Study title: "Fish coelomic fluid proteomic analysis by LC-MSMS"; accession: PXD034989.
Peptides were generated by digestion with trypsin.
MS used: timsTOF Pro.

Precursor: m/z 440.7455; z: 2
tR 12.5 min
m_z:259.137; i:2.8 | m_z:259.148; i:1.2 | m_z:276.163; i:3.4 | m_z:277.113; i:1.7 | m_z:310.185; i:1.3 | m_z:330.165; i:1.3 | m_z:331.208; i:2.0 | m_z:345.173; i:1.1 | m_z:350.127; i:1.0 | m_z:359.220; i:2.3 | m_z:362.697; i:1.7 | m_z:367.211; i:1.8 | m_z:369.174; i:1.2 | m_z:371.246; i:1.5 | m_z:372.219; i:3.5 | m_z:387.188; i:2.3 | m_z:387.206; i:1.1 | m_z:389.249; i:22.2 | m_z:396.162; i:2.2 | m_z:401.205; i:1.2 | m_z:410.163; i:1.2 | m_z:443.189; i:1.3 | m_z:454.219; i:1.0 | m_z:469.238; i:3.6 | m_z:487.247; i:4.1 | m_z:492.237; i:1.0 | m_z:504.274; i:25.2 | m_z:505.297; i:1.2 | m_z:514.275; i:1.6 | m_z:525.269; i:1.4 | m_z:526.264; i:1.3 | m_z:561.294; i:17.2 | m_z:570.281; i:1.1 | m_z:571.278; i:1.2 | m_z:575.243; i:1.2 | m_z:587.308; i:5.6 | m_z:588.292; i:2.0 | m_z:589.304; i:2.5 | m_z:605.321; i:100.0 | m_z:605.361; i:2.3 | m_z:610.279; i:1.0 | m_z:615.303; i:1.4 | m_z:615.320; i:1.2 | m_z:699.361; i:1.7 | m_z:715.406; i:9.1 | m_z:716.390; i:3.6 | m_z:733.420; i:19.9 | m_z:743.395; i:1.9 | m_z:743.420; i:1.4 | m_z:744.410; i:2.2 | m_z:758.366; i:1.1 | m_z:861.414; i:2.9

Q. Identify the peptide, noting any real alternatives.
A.
1. FKTDLTR | very likely

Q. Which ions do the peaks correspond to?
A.
b5: 605.321
y4: 504.274
y3: 389.249
y6: 733.420
y6-H2O: 715.406
b5-H2O: 587.308
y4-NH3: 487.247
y6-NH3: 716.390
y3-NH3: 372.219
y2: 276.163
y2-NH3: 259.137
b5-NH3: 588.292
y6^2: 367.211
y3-H2O: 371.246
internal TDL: 330.165
b2-NH3: 259.148
b6-NH3^2: 345.173
b4: 492.237

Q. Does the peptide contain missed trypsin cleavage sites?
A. 1 found, after K2.